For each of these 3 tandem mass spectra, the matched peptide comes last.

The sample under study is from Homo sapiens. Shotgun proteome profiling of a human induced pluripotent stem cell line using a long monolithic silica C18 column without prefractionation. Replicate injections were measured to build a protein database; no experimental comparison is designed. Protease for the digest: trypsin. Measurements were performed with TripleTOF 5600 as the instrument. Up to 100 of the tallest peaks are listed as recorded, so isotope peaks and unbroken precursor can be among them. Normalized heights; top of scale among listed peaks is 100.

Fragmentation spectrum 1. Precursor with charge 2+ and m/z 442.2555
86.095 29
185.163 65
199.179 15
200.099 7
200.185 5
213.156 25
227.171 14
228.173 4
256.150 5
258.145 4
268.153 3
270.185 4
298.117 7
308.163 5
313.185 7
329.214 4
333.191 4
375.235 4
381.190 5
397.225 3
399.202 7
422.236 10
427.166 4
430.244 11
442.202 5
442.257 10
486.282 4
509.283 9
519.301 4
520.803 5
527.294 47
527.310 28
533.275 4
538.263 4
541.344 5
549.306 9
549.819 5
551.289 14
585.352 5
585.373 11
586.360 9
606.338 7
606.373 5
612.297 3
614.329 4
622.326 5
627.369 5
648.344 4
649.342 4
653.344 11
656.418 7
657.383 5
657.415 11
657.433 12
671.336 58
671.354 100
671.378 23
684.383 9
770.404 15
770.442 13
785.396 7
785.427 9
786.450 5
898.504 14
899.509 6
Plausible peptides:
1. LVGSPPWK (99%)
Molecular formula: C43H66N10O10
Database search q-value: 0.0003
Species: Homo sapiens
Stretches of unproven order: W7-K8
Fragment matches:
86.10,imm(L/I)
185.16,a2
213.16,b2
270.19,b3
333.19,y2
381.19,internal PPW
430.24,y3
442.26,precursor^2+
509.28,y4-18
527.29,y4
614.33,y5
653.34,y6-18
671.35,y6
770.40,y7

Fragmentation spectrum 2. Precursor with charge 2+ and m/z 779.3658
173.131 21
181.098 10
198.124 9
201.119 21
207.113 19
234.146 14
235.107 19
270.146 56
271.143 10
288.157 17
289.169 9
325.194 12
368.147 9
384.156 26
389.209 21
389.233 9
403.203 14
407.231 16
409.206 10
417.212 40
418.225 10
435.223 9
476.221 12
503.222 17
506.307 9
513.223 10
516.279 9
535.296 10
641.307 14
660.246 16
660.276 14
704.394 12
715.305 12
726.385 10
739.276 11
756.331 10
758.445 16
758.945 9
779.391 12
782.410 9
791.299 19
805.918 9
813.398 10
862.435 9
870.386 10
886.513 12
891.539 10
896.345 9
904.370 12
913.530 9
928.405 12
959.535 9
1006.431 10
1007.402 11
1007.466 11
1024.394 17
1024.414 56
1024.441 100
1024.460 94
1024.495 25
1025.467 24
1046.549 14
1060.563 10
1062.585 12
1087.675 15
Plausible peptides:
1. SLSFVPGNDFEMSK (90%)
Molecular formula: C69H104N16O23S
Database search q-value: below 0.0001
Species: Homo sapiens
Stretches of unproven order: S1-S3, P6-G7, F10-M12, S13-K14
Fragment matches:
173.13,a2
234.15,y2
270.15,b3-18
288.16,b3
407.23,a4
417.21,b4-18
435.22,b4
476.22,y4-18
516.28,b5-18
641.31,y5
756.33,y6
870.39,y7
1006.43,y9-18
1007.40,y9-17
1024.44,y9

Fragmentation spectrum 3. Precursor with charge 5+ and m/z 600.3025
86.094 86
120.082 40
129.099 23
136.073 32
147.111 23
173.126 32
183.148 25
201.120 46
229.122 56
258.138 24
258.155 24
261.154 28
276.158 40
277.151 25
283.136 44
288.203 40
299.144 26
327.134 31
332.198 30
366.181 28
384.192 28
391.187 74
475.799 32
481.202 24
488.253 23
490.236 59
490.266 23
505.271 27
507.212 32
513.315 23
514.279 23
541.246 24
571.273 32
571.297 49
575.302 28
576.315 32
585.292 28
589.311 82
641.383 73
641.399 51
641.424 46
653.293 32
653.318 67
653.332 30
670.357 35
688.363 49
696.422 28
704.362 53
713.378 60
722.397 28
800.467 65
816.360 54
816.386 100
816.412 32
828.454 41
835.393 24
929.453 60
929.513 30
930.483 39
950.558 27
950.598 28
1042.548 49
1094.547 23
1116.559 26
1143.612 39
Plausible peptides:
1. KMDLTVNGEQLDLDPGQTLIYYVDEK (99%)
Molecular formula: C132H209N31O46S
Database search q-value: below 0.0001
Species: Homo sapiens
Stretches of unproven order: K1-L4, N7-Q10, L11-D14, G16-Q17, Y22-V23
Fragment matches:
86.09,imm(L/I)
136.07,imm(Y)
147.11,y1
276.16,y2
384.19,internal PGQT
391.19,y3
488.25,b4
507.21,internal YVDE
571.30,b5-18
589.31,b5
653.32,y5
670.36,b6-18
688.36,b6
704.36,y12-18^2+
713.38,y12^2+
816.39,y6
835.39,b15^2+
929.45,y7
1042.55,y8
1116.56,b10
1143.61,y9